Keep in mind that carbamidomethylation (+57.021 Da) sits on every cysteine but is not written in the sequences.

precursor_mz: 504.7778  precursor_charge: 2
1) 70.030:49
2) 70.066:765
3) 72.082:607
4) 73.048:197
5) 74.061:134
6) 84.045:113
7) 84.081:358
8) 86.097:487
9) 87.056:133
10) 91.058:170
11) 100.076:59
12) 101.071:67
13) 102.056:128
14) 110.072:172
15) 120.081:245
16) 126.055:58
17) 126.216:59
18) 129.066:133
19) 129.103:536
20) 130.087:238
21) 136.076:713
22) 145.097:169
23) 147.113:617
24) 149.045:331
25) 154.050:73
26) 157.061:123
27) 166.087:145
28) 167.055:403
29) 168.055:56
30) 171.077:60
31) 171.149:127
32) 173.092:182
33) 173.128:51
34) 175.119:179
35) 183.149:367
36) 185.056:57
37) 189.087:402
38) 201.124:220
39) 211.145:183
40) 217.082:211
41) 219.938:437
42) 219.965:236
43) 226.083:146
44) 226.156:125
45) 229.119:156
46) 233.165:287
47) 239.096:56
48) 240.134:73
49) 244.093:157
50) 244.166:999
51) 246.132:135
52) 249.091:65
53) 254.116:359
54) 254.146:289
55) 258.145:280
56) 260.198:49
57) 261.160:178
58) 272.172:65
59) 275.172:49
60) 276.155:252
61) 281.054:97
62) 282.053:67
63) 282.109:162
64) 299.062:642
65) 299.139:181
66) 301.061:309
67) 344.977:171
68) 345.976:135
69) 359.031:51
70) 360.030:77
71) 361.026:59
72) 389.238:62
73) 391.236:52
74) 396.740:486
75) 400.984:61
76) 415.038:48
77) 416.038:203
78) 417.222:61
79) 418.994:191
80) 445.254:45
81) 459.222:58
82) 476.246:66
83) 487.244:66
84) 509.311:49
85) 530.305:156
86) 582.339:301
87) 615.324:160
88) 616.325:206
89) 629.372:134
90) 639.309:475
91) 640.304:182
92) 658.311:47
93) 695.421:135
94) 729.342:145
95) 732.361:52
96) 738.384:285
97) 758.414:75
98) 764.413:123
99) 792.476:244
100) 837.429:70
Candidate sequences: {"SEPIINAHK": 0.70, "something unlisted": 0.30}
Measured neutral mass: 1007.541 Da
Peak identities: imm. P = 70.07, imm. E-H2O = 84.05, imm. K-NH3 = 84.08, imm. L/I = 86.10, imm. N = 87.06, imm. E = 102.06, imm. H = 110.07, y1-H2O = 129.10, y1-NH3 = 130.09, y1 = 147.11, a2 = 189.09, b2 = 217.08, y7 2+ = 396.74, internal-PIINA = 509.31, y5 = 582.34, y6 = 695.42, y7 = 792.48
Further peaks fit a co-eluting peptide: ATVVYSNGAK, charge 2, m/z 505.27; its peaks: b2 = 173.09, y3 = 275.17, y5 = 476.25, y6 = 639.31, y7 = 738.38

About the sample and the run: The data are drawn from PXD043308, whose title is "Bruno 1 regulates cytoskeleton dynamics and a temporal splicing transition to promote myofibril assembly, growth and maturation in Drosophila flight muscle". Sample organism: Drosophila melanogaster. Recorded for this sample: material: flight muscle. Protease used: trypsin. MS/MS on Q Exactive HF, fragmentation by HCD.